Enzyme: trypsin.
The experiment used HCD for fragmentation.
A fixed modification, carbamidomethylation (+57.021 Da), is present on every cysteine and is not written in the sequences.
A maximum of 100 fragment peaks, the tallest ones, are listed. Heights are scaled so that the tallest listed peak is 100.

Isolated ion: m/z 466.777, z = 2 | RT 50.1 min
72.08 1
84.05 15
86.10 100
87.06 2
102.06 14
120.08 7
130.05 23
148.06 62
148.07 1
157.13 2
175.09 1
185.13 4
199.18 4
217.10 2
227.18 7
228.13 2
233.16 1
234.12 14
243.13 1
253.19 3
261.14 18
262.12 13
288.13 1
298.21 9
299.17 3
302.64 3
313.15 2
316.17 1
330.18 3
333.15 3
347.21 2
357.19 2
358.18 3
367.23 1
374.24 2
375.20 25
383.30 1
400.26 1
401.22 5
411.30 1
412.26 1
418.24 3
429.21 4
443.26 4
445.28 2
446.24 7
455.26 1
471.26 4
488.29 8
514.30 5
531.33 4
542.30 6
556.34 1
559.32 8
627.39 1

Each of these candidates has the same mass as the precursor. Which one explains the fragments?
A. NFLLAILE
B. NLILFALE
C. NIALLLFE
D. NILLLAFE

It's A: NFLLAILE.

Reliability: high
Peak identities: imm. E-H2O = 84.05, imm. L/I = 86.10, a1 = 87.06, imm. E = 102.06, imm. F = 120.08, y1-H2O = 130.05, y1 = 148.06, internal LA-CO = 157.13, internal LA = 185.13, internal LL-CO = 199.18, internal LL = 227.18, a2 = 234.12, y2-H2O = 243.13, y2 = 261.14, b2 = 262.12, internal LLA = 298.21, a3 = 347.21, b3-H2O = 357.19, b3-NH3 = 358.18, internal FLL = 374.24, b3 = 375.20, internal LLAI = 411.30, internal FLLA = 445.28, b4-NH3 = 471.26, b4 = 488.29, a5 = 531.33, b5-NH3 = 542.30, b5 = 559.32